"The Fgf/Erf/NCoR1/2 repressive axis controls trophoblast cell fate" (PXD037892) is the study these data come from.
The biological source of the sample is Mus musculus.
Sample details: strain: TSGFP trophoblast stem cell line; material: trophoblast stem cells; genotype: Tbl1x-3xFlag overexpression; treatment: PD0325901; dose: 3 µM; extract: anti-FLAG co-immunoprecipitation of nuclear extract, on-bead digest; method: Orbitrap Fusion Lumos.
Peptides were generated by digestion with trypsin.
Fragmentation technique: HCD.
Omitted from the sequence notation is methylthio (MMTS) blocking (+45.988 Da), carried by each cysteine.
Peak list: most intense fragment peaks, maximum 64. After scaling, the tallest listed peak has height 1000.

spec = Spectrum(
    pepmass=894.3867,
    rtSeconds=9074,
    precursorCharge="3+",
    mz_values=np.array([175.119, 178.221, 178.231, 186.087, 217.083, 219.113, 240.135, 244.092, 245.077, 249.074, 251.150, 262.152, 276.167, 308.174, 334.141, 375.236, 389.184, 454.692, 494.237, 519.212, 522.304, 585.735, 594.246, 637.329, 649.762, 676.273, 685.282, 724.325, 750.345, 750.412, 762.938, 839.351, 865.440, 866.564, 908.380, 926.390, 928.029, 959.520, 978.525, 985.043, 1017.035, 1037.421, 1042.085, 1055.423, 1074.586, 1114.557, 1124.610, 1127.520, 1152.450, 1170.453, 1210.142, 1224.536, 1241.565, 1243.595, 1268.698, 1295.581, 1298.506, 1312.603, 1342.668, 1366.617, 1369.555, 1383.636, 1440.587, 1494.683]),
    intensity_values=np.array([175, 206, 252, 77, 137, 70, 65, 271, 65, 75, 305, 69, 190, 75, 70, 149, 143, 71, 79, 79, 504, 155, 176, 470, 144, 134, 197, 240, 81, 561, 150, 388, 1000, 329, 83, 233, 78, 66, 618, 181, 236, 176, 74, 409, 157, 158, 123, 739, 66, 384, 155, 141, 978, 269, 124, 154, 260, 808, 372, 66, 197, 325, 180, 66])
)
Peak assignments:
175.12: y1
186.09: int(AN)
217.08: int(DT)
244.09: int(DQ)
245.08: int(ED)
251.15: b2
276.17: y2
308.17: b3
375.24: y3
454.69: b9-H2O++
494.24: b5
519.21: b10-H2O++
522.30: y4
585.74: b11++
637.33: y5
649.76: b12++
676.27: b13-H2O++
685.28: b13++
724.33: b7
750.41: y6
839.35: b8
865.44: y7
908.38: b9-H2O
926.39: b9
978.53: y8
1037.42: b10-H2O
1055.42: b10
1127.52: y9
1152.45: b11-H2O
1170.45: b11
1224.54: y10-NH3
1241.57: y10
1295.58: y11-NH3
1298.51: b12
1312.60: y11
1366.62: y12-NH3
1369.56: b13
1383.64: y12
1440.59: b14
1494.68: y13-NH3
Peptide: LHGADTEDSEDQAANCLDLDFVTR - very strong
Mods: only the fixed ones
Formula: C109H169N31O44S2
Calculated mass: 2680.1381 Da
Error: +0.1 ppm
Cleavages seen: 20 of 23
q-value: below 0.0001
Protein: Myb-binding protein 1A (Mybbp1a, Q7TPV4)
Protein's organism: Mus musculus
Precursor neutral mass: 2680.138 Da
Residues the ladder does not order: L1-H2, A4-D5, T6-E7